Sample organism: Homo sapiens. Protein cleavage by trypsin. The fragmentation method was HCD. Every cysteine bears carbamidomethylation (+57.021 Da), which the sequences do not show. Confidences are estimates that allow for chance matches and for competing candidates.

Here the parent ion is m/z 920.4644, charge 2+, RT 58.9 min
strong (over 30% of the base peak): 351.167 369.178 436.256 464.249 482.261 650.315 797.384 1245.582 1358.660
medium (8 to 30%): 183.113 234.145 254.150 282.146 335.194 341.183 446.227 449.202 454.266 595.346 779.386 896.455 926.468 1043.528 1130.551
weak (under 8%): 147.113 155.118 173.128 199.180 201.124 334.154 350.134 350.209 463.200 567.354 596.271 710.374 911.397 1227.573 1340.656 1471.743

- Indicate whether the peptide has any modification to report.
  Yes. Present: cyclisation to pyroglutamate on the N-terminus.

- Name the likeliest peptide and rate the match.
  [Gln->pyro-Glu]-QGLSLIDSFVFWETSK - 99%

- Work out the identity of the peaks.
  m/z 147.113: y1
m/z 173.128: internal LS-CO
m/z 183.113: internal LS-H2O
m/z 201.124: internal LS
m/z 234.145: y2
m/z 254.150: a3
m/z 282.146: b3
m/z 334.154: internal FW
m/z 335.194: y3
m/z 341.183: a4
m/z 350.134: internal DSF
m/z 351.167: b4-H2O
m/z 369.178: b4
m/z 446.227: y4-H2O
m/z 449.202: internal DSFV
m/z 454.266: a5
m/z 463.200: internal FWE
m/z 464.249: b5-H2O
m/z 482.261: b5
m/z 567.354: a6
m/z 595.346: b6
m/z 650.315: y5
m/z 710.374: b7
m/z 797.384: y6
m/z 896.455: y7
m/z 926.468: b9-H2O
m/z 1130.551: y9
m/z 1227.573: y10-H2O
m/z 1245.582: y10
m/z 1340.656: y11-H2O
m/z 1358.660: y11
m/z 1471.743: y12

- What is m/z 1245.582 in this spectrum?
  The ion y10 accounts for m/z 1245.582: the last 10 residues (DSFVFWETSK), charge 1+.

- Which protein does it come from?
  Raftlin-2 (RFTN2, Q52LD8), residues 294 to 309.